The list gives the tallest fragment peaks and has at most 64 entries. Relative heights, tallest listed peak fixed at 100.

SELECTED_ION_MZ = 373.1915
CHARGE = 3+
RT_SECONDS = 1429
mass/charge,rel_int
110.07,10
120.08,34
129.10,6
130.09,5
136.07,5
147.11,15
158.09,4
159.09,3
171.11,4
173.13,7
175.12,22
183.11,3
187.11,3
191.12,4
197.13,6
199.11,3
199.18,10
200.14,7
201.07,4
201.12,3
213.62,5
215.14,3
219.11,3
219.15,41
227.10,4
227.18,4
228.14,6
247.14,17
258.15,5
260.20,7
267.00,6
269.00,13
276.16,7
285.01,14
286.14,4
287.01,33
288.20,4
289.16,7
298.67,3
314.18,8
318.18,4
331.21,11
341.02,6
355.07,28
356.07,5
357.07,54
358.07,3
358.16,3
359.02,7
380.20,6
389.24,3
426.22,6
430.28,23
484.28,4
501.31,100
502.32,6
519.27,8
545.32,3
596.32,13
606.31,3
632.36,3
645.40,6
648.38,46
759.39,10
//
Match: MNLYGLHGGR
ID confidence: 90%
Chemical formula: C48H76N16O13S | Precursor error: +2.5 ppm | Share of listed intensity explained: 13% | Bond coverage: 5 of 9 | Neutral mass: 1116.553 Da | Order not shown by the fragments: M1-L3, G5-L6
Peak identities:
y1: 175.12
y3: 289.16
y4: 426.22
y4 2+: 213.62
y6: 596.32
y6 2+: 298.67
y7: 759.39
y7 2+: 380.20
y1-NH3: 158.09
H immonium: 110.07
Y immonium: 136.07

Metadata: The sample analysed here came from Bos taurus. Conditions of this sample: strain: Holstein; material: rumen epithelium. Protease used: trypsin. MS/MS on Q Exactive HF, fragmentation by HCD.